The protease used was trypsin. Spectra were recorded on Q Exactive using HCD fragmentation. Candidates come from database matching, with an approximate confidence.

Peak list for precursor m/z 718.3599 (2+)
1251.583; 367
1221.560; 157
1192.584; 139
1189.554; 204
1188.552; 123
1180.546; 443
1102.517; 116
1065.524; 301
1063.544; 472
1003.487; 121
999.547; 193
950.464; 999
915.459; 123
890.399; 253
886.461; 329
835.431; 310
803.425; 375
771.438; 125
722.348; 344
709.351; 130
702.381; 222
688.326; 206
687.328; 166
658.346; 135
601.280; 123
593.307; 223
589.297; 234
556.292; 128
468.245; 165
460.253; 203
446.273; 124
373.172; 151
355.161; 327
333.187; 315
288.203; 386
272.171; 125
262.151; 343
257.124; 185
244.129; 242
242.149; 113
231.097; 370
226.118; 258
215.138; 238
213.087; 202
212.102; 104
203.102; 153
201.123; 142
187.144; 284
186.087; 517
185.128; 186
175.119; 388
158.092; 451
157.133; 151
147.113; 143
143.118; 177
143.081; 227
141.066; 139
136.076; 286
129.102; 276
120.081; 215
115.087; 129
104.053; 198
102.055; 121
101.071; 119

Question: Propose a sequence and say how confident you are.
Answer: AATELDLEM[Oxidation]IASR (0.99)

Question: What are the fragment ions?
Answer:
- y1, 175.119
- y2, 262.151
- y3, 333.187
- y4, 446.273
- y5, 593.307
- y6, 722.348
- y7, 835.431
- y8, 950.464
- y9, 1063.544
- y10, 1192.584
- b2, 143.081
- b3, 244.129
- b4, 373.172
- b6, 601.280
- y1-NH3, 158.092
- y6-CH4SO, 658.346
- y7-CH4SO, 771.438
- y8-CH4SO, 886.461
- y9-CH4SO, 999.547
- b3-H2O, 226.118
- b4-H2O, 355.161
- b5-H2O, 468.245
- a2, 115.087
- precursor-H2O++, 709.351
- imm(E), 102.055
- imm(M), 104.053
Another precursor seems to contribute: NAADDFTLEGDLR [z=2] - b2 186.087, b3 257.124, y2 288.203, y4 460.253, y5 589.297, y6 702.381, y7 803.425, y9 1065.524, y10 1180.546, y11 1251.583